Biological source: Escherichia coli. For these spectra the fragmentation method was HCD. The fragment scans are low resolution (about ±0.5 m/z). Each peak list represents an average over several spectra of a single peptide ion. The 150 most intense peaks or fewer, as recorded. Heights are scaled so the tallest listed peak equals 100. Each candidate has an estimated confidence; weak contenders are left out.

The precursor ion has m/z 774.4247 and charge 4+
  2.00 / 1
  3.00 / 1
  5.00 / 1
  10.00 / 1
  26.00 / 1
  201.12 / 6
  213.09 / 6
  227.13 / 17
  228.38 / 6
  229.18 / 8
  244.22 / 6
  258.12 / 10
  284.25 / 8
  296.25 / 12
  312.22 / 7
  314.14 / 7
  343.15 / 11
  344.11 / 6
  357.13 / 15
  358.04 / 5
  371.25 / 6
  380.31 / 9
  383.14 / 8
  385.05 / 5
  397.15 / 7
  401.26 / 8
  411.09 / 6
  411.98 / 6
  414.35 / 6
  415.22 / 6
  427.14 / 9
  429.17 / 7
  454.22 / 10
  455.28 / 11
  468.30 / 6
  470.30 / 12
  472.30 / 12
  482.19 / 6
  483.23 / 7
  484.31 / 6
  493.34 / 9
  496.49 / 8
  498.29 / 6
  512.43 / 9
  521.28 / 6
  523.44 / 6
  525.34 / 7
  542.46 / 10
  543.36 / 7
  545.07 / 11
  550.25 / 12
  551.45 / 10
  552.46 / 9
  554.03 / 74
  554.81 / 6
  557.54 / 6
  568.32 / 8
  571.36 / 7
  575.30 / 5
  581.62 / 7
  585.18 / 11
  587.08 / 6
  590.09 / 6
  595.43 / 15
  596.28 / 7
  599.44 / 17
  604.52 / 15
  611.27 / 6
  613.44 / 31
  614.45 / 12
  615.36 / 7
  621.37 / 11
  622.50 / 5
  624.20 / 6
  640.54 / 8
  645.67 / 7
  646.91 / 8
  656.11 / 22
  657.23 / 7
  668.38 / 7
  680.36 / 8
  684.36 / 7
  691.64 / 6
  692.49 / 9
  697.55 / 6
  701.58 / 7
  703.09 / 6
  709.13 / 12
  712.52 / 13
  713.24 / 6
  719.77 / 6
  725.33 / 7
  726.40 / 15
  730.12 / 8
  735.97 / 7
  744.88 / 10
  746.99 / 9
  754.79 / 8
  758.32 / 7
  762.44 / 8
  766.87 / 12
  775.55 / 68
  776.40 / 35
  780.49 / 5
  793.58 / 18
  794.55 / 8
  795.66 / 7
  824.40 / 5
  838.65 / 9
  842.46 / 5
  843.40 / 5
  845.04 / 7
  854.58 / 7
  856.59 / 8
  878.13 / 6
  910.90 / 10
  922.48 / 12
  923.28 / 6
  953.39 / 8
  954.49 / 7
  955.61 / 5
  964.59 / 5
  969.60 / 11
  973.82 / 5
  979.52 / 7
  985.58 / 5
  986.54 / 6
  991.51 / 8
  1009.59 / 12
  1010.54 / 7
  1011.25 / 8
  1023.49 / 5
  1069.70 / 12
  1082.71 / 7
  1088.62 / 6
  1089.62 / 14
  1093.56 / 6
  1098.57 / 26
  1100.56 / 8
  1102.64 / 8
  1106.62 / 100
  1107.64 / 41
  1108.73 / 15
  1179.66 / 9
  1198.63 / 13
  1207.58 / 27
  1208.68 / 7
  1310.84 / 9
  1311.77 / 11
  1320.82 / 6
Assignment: IIDLSAIQDEVILVAADLTPSETAQLN(deam)LK (90%)
Elemental formula: C137H232N32O48 | Monoisotopic mass: 3093.6697 Da | Share of listed intensity explained: 15% | Residues the ladder does not order: D3-L4, S5-A6, V11-I12, L13-V14, A15-S21, E22-K29
Assignments: b2 227.13 | y3-H2O 357.13 | b4 455.28 | y4-H2O 470.30 | b11²⁺ or y5-NH3 599.44 | b6 613.44 | b6 iso1 614.45 | b7 726.40 | b14²⁺ 762.44 | b8 854.58 | b9 969.60 | y9-H2O 986.54 | b21²⁺ 1089.62 | b10 1098.57 | b11-H2O 1179.66 | b12 1310.84 | y25²⁺ 1320.82